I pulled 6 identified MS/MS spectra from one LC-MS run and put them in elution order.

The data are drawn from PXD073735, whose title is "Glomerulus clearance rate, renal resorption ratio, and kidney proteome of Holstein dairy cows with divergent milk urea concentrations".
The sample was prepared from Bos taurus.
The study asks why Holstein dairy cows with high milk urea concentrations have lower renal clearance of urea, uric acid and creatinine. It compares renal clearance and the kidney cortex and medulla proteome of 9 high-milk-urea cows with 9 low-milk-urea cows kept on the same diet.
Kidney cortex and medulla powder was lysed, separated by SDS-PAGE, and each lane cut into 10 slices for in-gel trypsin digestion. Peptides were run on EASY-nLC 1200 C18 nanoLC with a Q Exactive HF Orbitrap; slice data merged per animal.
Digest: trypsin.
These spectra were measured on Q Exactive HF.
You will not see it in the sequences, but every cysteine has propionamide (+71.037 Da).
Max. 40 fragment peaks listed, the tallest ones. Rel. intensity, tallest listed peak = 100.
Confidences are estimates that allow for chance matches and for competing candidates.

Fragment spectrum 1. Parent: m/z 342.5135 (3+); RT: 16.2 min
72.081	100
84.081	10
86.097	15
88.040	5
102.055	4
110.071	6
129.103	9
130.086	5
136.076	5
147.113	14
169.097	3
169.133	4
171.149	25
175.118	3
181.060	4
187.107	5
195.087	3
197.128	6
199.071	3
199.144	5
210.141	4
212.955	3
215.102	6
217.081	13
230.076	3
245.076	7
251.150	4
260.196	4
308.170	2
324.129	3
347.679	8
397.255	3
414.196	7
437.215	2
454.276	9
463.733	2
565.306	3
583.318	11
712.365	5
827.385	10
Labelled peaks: 147.113 y1; 260.196 y2; 397.255 y3; 454.276 y4; 583.318 y5; 712.365 y6; 827.385 y7; 414.196 y7++; 463.733 y8++; 199.144 b2; 129.103 y1-H2O; 130.086 y1-NH3; 565.306 y5-H2O; 347.679 y6-H2O++; 171.149 a2; 187.107 int. VD-CO; 195.087 int. GH; 215.102 int. VD; 217.081 int. DE-CO; 245.076 int. DE; 251.150 int. HL; 308.170 int. GHL; 324.129 int. EGH; 437.215 int. EGHL; 72.081 immonium V; 84.081 immonium K-NH3; 86.097 immonium L/I; 88.040 immonium D; 102.055 immonium E; 110.071 immonium H
Proposed peptides:
1. VVDEEGHLK | high
Precursor mass error: -0.2 ppm
Share of listed intensity explained: 89%
Cleavages seen: 8 of 8
From protein: Leucine rich repeat containing 47 (LRRC47, A0AAA9TA93)

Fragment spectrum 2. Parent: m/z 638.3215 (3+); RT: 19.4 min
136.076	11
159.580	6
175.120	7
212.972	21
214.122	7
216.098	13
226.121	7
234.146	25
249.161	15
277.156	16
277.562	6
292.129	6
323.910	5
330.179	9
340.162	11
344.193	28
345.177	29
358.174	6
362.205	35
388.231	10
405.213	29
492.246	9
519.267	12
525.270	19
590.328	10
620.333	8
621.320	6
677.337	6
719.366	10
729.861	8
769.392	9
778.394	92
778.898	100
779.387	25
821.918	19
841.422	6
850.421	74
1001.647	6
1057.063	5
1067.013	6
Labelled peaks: 175.120 y1; 388.231 y4; 590.328 y6; 719.366 y7; 729.861 y13++; 778.394 y14++; 821.918 y15++; 850.421 y16++; 214.122 b3; 358.174 b5; 769.392 y14-H2O++; 841.422 y16-H2O++; 340.162 b5-H2O; 330.179 a5; 345.177 int. TTAA; 778.898 y14++ isotope
Proposed peptides:
1. GGVGSPQRPTQEETTAAAR | fairly high
Precursor mass error: +1.5 ppm
Share of listed intensity explained: 56%
Cleavages seen: 8 of 18
From protein: Sodium/glucose cotransporter 2 (SLC5A2, Q6XUI1)

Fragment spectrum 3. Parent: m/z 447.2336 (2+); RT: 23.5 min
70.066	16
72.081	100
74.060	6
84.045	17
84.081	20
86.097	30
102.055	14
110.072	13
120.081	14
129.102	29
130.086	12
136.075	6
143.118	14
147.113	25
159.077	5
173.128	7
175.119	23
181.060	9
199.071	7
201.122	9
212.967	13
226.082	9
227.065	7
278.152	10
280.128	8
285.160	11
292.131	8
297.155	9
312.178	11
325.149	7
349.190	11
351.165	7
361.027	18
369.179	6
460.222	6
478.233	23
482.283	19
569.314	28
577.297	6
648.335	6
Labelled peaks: 175.119 y1; 312.178 y2; 482.283 y4; 569.314 y5; 285.160 y5++; 226.082 b2; 325.149 b3; 84.045 a1; 297.155 a3; 72.081 immonium V; 86.097 immonium L/I; 110.072 immonium H
Proposed peptides:
1. [Gln->pyro-Glu]-QNVSGLHR | fairly high
Precursor mass error: +1.3 ppm
Share of listed intensity explained: 46%
Cleavages seen: 5 of 7
From protein: Leucine rich repeat containing 47 (LRRC47, A0AAA9TA93)

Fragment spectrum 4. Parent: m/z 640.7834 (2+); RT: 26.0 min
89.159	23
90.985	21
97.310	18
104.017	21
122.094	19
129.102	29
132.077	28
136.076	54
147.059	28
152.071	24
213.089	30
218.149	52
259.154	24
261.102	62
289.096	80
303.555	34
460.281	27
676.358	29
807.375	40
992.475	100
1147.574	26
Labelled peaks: 218.149 y2; 460.281 y4; 676.358 y6; 992.475 y9; 289.096 b2; 129.102 y1-H2O; 261.102 a2
Proposed peptides:
1. NCGQMSEIEAK | fairly high
Precursor mass error: -1.1 ppm
Share of listed intensity explained: 49%
Cleavages seen: 4 of 10
From protein: Talin 1 (TLN1, A0AAA9RW41)

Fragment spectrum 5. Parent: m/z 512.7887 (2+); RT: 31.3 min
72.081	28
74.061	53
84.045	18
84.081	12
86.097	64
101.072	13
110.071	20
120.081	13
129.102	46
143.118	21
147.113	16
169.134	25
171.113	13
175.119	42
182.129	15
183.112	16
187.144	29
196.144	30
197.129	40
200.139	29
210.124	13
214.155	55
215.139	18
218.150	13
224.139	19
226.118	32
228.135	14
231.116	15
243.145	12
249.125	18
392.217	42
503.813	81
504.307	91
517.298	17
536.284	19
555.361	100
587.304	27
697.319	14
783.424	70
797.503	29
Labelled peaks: 175.119 y1; 587.304 y4; 783.424 y6; 392.217 y6++; 224.139 b2-H2O; 101.072 a1; 214.155 a2; 72.081 immonium V; 84.045 immonium Q-NH3; 86.097 immonium L/I; 110.071 immonium H; 120.081 immonium F
Proposed peptides:
1. QLPVFQHR | fairly high
Precursor mass error: +1.4 ppm
Share of listed intensity explained: 33%
Cleavages seen: 3 of 7
From protein: Deaminated glutathione amidase (NIT1, Q32LH4)

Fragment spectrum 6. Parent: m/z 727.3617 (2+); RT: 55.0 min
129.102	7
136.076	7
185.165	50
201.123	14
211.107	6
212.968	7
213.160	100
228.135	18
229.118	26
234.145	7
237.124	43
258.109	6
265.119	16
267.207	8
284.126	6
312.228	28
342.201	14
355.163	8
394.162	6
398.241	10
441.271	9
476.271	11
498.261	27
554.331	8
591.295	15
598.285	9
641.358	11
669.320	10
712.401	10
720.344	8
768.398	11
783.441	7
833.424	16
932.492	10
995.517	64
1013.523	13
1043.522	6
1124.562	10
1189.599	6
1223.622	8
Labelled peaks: 833.424 y7; 932.492 y8; 1189.599 y10; 265.119 b2; 720.344 b6; 129.102 y1-H2O; 1043.522 y9-H2O; 237.124 a2; 136.076 immonium Y
Proposed peptides:
1. TYQEVVWAVCGK | fairly high
Precursor mass error: +1.2 ppm
Share of listed intensity explained: 18%
Cleavages seen: 4 of 11
From protein: Sodium-coupled neutral amino acid transporter 7 (SLC38A7, A7E3U5)